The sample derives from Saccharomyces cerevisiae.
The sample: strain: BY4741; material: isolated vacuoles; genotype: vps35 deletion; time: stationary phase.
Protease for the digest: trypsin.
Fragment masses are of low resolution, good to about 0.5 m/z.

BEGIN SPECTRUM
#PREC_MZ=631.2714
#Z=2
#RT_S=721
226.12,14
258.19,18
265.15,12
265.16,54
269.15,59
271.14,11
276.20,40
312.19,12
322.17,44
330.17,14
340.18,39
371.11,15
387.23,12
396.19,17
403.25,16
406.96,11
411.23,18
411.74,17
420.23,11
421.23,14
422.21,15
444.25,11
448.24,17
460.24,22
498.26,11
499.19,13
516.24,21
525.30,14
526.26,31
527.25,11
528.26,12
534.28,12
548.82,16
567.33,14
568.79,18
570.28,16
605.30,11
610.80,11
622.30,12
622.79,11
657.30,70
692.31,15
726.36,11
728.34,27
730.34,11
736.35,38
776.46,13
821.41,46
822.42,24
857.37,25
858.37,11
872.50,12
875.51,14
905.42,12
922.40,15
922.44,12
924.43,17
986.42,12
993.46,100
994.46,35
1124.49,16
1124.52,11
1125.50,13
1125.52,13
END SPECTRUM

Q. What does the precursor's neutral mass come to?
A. 1260.528 Da, where the mass equals 2 times (m/z − 1.00728).

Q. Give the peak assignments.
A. 276.20: y2 +EK, 534.28: y4 +EE, 605.30: y5 +A, 736.35: y6 +M, 922.40: y7 +W, 993.46: y8 +A, 1124.49: y9 +M, 269.15: b2 +HM, 340.18: b3 +A, 526.26: b4 +W, 657.30: b5 +M, 728.34: b6 +A, 857.37: b7 +E, 986.42: b8 +E, 258.19: y2-H2O, 387.23: y3-H2O, 516.24: y4-H2O, 905.42: y7-NH3, 322.17: b3-H2O, 312.19: a3, 498.26: a4, 622.30: p-H2O²⁺, 527.25: b4 isotope, 858.37: b7 isotope, 994.46: y8 isotope

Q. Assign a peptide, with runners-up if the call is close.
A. HMAWMAEEEK (99%)

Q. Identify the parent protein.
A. Mannan polymerase II complex ANP1 subunit (ANP1, P32629), residues 365 to 374.

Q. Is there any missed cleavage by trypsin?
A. None were missed.